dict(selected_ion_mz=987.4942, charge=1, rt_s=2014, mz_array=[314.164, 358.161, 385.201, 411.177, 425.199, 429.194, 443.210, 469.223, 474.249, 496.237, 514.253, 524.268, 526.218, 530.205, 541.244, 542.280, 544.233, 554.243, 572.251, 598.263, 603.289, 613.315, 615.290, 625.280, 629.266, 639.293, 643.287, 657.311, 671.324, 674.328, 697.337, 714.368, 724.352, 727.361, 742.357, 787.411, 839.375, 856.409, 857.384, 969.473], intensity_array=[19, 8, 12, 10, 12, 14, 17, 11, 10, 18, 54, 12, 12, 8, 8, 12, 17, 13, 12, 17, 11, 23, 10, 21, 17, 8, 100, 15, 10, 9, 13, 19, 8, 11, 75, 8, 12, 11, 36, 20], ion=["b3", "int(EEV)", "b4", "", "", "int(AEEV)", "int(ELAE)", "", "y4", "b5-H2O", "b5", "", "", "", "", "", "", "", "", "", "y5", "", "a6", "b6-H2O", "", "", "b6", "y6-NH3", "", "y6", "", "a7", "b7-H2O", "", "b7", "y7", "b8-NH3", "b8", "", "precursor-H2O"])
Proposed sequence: AELAEEVNL - 99%
PTMs: none
Formula: C42H70N10O17
Precursor mass error: -5.2 ppm
From protein: T-complex protein 1 subunit delta (CCT4, P50991)

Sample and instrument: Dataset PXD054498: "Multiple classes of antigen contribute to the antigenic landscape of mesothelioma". The sample comes from Homo sapiens. Experimental condition: material: pleural effusion cells; clinical group: epithelioid malignant pleural mesothelioma; extract: HLA class I peptides (W6/32 immunoprecipitation). The peptides went into the measurement without being digested by a protease. Recorded on Bruker Daltonics timsTOF series.